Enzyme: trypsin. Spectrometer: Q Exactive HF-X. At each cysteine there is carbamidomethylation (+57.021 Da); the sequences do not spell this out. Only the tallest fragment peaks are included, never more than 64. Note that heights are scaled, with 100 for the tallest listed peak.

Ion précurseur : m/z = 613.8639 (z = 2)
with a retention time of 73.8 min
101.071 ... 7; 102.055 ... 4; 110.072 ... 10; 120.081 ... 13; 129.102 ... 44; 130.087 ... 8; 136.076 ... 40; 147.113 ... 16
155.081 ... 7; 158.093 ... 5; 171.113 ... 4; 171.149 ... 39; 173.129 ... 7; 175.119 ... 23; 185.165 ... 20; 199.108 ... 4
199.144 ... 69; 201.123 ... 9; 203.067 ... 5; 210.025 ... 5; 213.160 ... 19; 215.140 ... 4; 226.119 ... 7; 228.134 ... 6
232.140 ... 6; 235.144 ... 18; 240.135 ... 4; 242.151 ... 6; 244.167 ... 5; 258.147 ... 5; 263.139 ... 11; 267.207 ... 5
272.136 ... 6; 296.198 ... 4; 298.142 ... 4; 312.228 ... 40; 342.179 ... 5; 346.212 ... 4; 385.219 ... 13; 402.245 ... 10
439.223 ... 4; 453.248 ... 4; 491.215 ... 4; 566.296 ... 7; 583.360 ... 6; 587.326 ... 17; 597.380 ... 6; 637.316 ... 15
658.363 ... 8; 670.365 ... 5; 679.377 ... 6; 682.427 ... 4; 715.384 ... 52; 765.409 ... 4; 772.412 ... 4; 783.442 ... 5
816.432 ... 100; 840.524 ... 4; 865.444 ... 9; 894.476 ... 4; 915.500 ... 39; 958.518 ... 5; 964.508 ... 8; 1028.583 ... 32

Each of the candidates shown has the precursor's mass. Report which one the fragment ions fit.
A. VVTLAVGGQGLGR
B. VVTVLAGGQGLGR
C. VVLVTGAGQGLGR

C fits best.

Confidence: 0.99
Marked peaks: {"imm. Q": 101.071, "y1-17": 158.093, "int(GL)": 171.113, "a2": 171.149, "int(VT-28)": 173.129, "y1": 175.119, "int(VL-28)": 185.165, "b2": 199.144, "int(VT)": 201.123, "int(VL)": 213.160, "int(GLG)": 228.134, "y2": 232.140, "int(VTG-18)": 240.135, "int(VTG)": 258.147, "b3": 312.228, "y4-17": 385.219, "y4": 402.245, "y6": 587.326, "y7": 658.363, "y8": 715.384, "y9": 816.432, "y10": 915.500, "y11": 1028.583}
Another precursor seems to contribute: VYVGEIGYGAAK, charge 2, m/z 613.82; its peaks: y1 147.113, b2 263.139, y6 566.296, y7 679.377, y9 865.444, y10 964.508